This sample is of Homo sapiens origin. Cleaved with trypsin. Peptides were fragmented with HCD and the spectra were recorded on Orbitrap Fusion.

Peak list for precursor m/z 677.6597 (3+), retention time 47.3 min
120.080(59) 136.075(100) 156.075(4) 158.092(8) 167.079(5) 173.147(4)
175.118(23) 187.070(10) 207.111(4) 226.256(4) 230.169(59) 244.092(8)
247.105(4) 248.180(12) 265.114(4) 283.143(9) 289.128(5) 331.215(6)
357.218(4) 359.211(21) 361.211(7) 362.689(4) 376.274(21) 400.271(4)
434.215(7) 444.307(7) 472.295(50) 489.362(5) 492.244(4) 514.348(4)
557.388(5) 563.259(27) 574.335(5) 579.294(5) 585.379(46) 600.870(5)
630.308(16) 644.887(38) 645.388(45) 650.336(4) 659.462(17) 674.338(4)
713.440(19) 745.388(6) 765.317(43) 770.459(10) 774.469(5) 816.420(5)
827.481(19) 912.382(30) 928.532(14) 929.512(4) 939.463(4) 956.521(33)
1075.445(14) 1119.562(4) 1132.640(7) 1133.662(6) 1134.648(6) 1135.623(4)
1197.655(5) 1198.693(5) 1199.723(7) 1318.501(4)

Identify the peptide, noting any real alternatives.
(+229.16)-ELIQGGEYFSDEQMR (secure, 99%)

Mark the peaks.
immonium Y: 136.075
intact tag: 230.169
immonium F: 120.080
b2: 472.295
b3: 585.379
y6: 765.317
b7: 956.521
y7: 912.382
y4: 563.259
y1: 175.118
b1: 359.211
b6: 827.481
b4: 713.440
a7: 928.532
y8: 1075.445
internal GE: 187.070
b5: 770.459
y1-NH3: 158.092
internal GGE: 244.092
y3: 434.215
a1: 331.215
a3: 557.388
y2-NH3: 289.128

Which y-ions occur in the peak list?
y1, y3, y4, y6, y7 and y8.

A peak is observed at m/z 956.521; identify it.
Peak m/z 956.521 -> b7: the first 7 residues (ELIQGGE), charge 1+.

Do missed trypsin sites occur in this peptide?
Missed cleavages: none.

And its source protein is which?
Coiled-coil domain-containing protein 97 (CCDC97, Q96F63), residues 164 to 178.